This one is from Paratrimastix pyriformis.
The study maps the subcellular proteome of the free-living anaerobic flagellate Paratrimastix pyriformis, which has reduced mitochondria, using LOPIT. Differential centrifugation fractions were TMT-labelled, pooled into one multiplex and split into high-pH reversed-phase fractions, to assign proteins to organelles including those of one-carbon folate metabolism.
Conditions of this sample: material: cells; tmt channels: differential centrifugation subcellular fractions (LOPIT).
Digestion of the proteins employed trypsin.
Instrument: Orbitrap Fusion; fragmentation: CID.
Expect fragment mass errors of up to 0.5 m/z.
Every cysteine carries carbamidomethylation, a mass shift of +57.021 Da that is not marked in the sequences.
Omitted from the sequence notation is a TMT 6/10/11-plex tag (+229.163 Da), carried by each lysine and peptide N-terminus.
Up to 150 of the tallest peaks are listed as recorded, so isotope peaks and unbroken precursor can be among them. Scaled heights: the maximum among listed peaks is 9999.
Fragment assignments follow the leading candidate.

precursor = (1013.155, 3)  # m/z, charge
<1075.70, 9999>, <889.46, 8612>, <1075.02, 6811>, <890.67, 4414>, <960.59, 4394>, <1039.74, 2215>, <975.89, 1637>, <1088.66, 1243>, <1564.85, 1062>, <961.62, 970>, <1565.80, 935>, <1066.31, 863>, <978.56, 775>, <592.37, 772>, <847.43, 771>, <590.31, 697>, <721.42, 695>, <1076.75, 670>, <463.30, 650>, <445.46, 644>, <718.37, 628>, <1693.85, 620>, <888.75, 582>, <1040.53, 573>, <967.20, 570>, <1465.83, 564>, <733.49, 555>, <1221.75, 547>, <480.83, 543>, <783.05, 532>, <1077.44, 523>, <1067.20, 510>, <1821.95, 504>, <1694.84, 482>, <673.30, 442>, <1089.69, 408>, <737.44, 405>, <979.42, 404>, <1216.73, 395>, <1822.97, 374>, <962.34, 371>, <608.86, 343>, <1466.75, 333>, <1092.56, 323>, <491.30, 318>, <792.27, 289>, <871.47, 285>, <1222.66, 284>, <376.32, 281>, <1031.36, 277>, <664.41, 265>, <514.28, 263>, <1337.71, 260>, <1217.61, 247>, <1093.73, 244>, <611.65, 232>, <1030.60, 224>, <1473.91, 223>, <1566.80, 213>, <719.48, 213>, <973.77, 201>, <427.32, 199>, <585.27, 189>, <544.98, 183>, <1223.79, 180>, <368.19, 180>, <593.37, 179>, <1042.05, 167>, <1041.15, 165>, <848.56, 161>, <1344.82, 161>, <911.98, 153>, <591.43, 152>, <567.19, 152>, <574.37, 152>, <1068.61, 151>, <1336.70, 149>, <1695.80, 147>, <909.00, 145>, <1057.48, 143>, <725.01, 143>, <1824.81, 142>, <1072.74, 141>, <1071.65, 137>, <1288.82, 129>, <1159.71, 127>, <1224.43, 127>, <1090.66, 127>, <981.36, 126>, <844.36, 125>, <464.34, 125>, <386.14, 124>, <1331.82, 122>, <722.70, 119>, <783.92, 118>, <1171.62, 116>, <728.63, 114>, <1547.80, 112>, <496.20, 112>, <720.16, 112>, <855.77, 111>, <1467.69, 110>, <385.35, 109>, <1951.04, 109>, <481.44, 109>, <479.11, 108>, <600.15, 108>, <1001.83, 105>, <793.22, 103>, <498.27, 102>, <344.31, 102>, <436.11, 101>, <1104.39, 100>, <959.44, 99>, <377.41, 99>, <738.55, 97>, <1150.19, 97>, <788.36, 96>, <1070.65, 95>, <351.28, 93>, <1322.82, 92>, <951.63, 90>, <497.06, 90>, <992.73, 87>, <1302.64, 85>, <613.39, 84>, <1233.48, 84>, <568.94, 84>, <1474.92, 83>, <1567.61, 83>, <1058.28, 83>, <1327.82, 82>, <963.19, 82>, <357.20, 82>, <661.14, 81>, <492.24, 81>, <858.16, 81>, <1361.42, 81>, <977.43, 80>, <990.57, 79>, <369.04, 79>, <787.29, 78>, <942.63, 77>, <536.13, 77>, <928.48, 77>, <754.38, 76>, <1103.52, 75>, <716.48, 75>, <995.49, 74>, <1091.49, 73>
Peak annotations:
ion	m/z
y1	376.32
y3	592.37
y4	721.42
y6	889.46
y7	960.59
y7(2+)	480.83
y8	1088.66
y9	1216.73
y9(2+)	608.86
y11	1473.91
y11(2+)	737.44
y15(2+)	973.77
b2	491.30
b3	590.31
b4	718.37
b6	978.56
b7	1092.56
b11	1564.85
b11(2+)	783.05
b12	1693.85
b13	1821.95
b14(2+)	975.89
b15(2+)	1039.74
b16(2+)	1075.02
y6-H2O	871.47
b16-H2O(2+)	1066.31
y1 13C	377.41
b2 13C	492.24
b3 13C	591.43
y3 13C	593.37
b4 13C	719.48
y7 13C	961.62
b6 13C	979.42
y8 13C	1089.69
b7 13C	1093.73
y9 13C	1217.61
y11 13C	1474.92
b11 13C	1565.80
b12 13C	1694.84
b13 13C	1822.97
Top candidate: NFVQEMNEDEVEQQQAPAEESK
Confidence: 99%
Next best: none close
Theoretical neutral mass: 3036.4388 Da
Explained intensity: 54%
Organism: Paratrimastix pyriformis
Observed mass: 3036.443 Da
Specificity: one end was not made by the enzyme